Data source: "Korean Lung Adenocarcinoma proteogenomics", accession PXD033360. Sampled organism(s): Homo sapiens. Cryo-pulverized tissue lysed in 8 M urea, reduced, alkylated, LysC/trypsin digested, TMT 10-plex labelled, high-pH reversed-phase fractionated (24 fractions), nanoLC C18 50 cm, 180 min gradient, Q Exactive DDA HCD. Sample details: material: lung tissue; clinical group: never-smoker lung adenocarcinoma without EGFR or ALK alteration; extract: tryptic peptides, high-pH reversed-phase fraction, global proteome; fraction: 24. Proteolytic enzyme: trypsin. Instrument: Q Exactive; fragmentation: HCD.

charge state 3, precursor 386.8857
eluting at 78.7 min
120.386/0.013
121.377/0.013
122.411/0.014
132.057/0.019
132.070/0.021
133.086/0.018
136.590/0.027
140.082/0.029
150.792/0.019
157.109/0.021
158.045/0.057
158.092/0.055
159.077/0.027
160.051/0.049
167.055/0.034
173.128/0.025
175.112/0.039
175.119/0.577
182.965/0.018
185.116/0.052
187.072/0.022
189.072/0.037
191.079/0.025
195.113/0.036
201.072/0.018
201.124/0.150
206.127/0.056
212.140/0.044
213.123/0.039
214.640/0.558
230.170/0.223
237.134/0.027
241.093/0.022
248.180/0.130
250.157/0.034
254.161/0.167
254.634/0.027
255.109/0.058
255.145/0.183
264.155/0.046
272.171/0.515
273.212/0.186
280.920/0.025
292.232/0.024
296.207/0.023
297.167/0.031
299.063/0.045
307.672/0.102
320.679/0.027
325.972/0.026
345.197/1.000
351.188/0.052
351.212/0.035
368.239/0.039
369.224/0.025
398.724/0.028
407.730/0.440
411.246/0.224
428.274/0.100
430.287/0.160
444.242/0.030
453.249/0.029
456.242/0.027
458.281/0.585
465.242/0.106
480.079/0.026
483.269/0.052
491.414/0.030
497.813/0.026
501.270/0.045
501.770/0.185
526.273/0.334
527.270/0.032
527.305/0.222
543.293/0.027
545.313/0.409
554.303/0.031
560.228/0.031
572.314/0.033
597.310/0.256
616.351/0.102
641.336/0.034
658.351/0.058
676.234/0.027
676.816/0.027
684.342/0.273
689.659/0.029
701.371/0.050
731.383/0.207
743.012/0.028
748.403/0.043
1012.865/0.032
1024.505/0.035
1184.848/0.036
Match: (tmt)-DLSADRPR, 0.99
Mods: a TMT 6/10/11-plex tag on the N-terminus
Molecular formula: C45[13C]4H84N15[15N]O16
Theoretical neutral mass: 1157.6356 Da
Backbone bonds with an ion: 7 of 7
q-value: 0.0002
Protein: mRNA decay activator protein ZFP36L1 (ZFP36L1, Q07352)
Neutral mass: 1157.635 Da
Annotated peaks: 175.119 y(1)+; 272.171 y(2)+; 136.590 y(2)++; 428.274 y(3)+; 214.640 y(3)++; 307.672 y(5)++; 701.371 y(6)+; 351.188 y(6)++; 407.730 y(7)++; 345.197 b(1)+; 458.281 b(2)+; 545.313 b(3)+; 616.351 b(4)+; 731.383 b(5)+; 444.242 b(6)++; 157.109 y(1)-H2O+; 158.092 y(1)-NH3+; 254.161 y(2)-H2O+; 255.145 y(2)-NH3+; 411.246 y(3)-NH3+; 206.127 y(3)-NH3++; 526.273 y(4)-NH3+; 597.310 y(5)-NH3+; 684.342 y(6)-NH3+; 398.724 y(7)-H2O++; 527.305 b(3)-H2O+; 430.287 a(2)+; 159.077 int(SA); 173.128 int(LS-CO); 187.072 int(AD); 201.124 int(LS); 230.170 intact tag